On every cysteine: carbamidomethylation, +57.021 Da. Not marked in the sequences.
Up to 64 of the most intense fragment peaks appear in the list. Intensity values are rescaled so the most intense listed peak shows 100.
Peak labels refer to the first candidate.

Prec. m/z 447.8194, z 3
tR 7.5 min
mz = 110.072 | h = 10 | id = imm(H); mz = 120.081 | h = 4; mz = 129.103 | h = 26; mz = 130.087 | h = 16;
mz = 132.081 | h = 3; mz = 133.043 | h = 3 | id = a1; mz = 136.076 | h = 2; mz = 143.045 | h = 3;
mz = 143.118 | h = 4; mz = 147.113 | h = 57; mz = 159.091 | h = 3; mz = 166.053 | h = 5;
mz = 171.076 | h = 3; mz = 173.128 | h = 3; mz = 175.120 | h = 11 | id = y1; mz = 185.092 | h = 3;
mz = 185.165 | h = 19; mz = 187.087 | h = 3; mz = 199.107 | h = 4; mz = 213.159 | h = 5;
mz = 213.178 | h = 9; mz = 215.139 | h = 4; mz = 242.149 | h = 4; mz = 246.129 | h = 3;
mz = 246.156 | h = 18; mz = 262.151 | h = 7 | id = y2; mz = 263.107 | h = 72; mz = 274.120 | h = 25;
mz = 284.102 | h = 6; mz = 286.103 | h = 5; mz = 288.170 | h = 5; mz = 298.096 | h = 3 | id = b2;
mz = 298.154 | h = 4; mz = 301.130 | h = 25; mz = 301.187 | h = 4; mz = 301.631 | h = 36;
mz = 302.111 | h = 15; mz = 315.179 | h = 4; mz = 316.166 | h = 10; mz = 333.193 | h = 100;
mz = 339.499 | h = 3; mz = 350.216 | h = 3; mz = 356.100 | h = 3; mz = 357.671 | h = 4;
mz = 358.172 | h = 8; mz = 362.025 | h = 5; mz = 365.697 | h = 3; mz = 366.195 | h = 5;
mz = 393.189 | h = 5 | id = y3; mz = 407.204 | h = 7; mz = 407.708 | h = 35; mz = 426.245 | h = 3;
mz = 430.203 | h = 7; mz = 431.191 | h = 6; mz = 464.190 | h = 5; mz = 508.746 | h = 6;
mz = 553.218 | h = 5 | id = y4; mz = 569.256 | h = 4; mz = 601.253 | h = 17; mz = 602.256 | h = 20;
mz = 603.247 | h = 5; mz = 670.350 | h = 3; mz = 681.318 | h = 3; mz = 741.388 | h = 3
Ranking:
#1 CHCSEDCMSR: 90%
Mods: only the fixed ones
Calculated mass: 1340.4366 Da
Bond coverage: 5 of 9
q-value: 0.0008
Species: Danio rerio
Residues the ladder does not order: C1-H2, C3-D6

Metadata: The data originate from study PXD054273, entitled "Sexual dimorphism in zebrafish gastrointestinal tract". Sample source (organism): Danio rerio. Sample conditions: material: gastrointestinal tract. The protease here was trypsin. Instrument = Q Exactive HF; fragmentation = HCD.